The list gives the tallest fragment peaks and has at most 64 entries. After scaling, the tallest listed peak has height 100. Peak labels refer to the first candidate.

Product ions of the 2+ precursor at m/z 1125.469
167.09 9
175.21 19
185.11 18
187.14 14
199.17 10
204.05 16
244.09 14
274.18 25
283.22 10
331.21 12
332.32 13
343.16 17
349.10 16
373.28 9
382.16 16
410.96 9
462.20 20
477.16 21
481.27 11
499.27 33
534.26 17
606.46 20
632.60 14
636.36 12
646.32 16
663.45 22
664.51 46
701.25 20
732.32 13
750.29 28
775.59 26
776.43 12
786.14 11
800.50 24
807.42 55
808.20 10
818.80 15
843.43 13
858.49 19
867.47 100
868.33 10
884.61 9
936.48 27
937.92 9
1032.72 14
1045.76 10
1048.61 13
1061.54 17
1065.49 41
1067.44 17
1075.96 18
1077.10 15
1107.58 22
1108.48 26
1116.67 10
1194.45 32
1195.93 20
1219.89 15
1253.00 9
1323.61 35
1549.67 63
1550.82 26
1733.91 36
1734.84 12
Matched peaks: y1+ +R at 175.21, y3+ +SS at 349.10, y5+ +GA at 477.16, y6+ +E at 606.46, y7+ +G at 663.45, y8+ +S at 750.29, y9+ +G at 807.42, y10+ +E at 936.48, y11+ +E at 1065.49, y12+ +E at 1194.45, y13+ +E at 1323.61, y15+ +PE at 1549.67, y15++ at 775.59, y16++ +S at 818.80, y17+ +P at 1733.91, y17++ at 867.47, y21++ at 1032.72, y22++ +S at 1075.96, b2+ +VS at 187.14, b3+ +G at 244.09, b4+ +E at 373.28, b8+ at 701.25, y3-H2O+ at 331.21, y7-NH3+ at 646.32, y8-H2O+ at 732.32, b6-H2O+ at 499.27, precursor-H2O++ at 1116.67, y15+ isotope at 1550.82, y17+ isotope at 1734.84
Top hit: VSGEGSPSPEEEEEGSGEGASSR
How sure: firm, 99%
PTMs: none
Formula: C87H136N26O44
Cleavages seen: 18 of 22
Protein match: Periaxin (Prx, O55103)
Organism: Mus musculus
Precursor neutral mass: 2248.923 Da
Termini: one end was not made by the enzyme

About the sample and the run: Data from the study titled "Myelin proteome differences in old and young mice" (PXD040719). Source organism: Mus musculus. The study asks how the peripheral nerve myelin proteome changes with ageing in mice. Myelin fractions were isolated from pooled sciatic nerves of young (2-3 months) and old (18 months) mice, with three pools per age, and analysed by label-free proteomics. Conditions of this sample: strain: C57BL/6J; material: sciatic nerve myelin fraction (pooled nerves); extract: myelin isolated by sucrose gradient ultracentrifugation. Digestion enzyme: trypsin. Mass spectrometer: Orbitrap Fusion Lumos. Fragmentation method: HCD. The fragment scans are low resolution (about ±0.5 m/z).